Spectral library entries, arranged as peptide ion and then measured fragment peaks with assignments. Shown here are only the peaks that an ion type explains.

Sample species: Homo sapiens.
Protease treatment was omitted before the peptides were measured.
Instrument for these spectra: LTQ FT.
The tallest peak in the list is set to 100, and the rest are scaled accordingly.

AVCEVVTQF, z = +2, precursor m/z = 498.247
120.080 27 [immonium F]
143.118 21 [a2]
166.086 18 [y1]
171.112 6 [b2]
277.118 7 [y2-NH3]
332.128 6 [VCE internal]
403.164 12 [b4]
502.231 16 [b5]
601.304 5 [b6]
995.482 100 [prec]
How sure: 0.98

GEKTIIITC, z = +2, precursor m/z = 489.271
187.144 10 [TI-CO internal]
197.128 5 [TI-H2O internal]
199.180 7 [II-CO internal]
205.064 14 [y2-H2O]
215.139 16 [TI internal]
223.074 97 [y2]
227.175 6 [II internal]
315.165 5 [b3]
318.147 4 [y3-H2O]
328.222 7 [TII internal]
398.204 5 [b4-H2O]
428.759 10 [b8(2+)]
456.317 11 [KTII internal]
511.285 16 [b5-H2O]
529.296 28 [b5]
614.385 7 [a6]
624.372 31 [b6-H2O]
642.381 100 [b6]
727.470 10 [a7]
737.453 20 [b7-H2O]
755.464 80 [b7]
How sure: 0.98

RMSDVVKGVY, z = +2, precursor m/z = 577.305
136.075 2 [immonium Y]
182.081 3 [y1]
285.192 2 [VKG internal]
466.266 3 [y4]
490.207 6 [b4]
589.273 3 [b5]
660.349 2 [a6]
688.344 20 [b6]
816.437 9 [b7]
855.450 8 [b8-H2O]
873.458 13 [b8]
944.532 18 [a9]
972.527 12 [b9]
1153.603 100 [prec]
How sure: 0.99